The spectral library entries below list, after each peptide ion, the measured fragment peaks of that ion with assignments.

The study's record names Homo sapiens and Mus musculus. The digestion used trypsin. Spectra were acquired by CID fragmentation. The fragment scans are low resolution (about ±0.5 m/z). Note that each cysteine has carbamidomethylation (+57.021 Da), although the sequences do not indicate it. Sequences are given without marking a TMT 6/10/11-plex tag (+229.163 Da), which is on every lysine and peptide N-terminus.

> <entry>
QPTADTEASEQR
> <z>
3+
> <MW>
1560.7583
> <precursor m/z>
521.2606
280.97;17.97
282.01;8.75
282.96;20.69
298.69;2.33
301.01;2.38
303.10;12.71 [y2]
315.19;2.62
358.16;4.03 [b1]
360.04;2.28
374.03;3.43
376.15;2.51
413.52;8.47
416.89;4.80
422.22;11.82 [b6 2+]
432.17;8.55 [y3]
433.42;2.40
442.39;2.60
455.90;2.87
457.44;2.64
468.14;6.18
472.51;6.21
473.48;4.01
476.29;2.45
477.88;44.43 [b7-H2O 2+]
479.67;2.34
482.59;9.64
485.26;2.41
486.79;23.83 [b7 2+]
488.78;41.33
490.34;5.77
491.40;5.71
492.34;4.68
493.22;2.66
496.61;5.94
497.68;2.47
499.55;4.89
500.49;5.82
501.37;5.00
502.15;4.32
503.31;17.53
504.96;73.78
506.23;4.27
506.98;4.01
507.66;4.31
509.61;54.64
511.74;2.75
512.35;40.06
513.64;12.94
515.36;100.00 [precursor-H2O 3+]
544.18;2.35
556.16;3.09
556.84;3.46
565.75;14.60 [b9 2+]
572.22;3.60
590.21;28.12 [y5]
591.43;6.32
621.39;8.04 [b10-H2O 2+]
627.16;4.50 [b4]
630.29;3.56
647.17;2.31
694.53;4.21
719.20;5.94 [y6]
742.36;5.05 [b5]
843.36;2.29 [b6]
Confidence: 0.99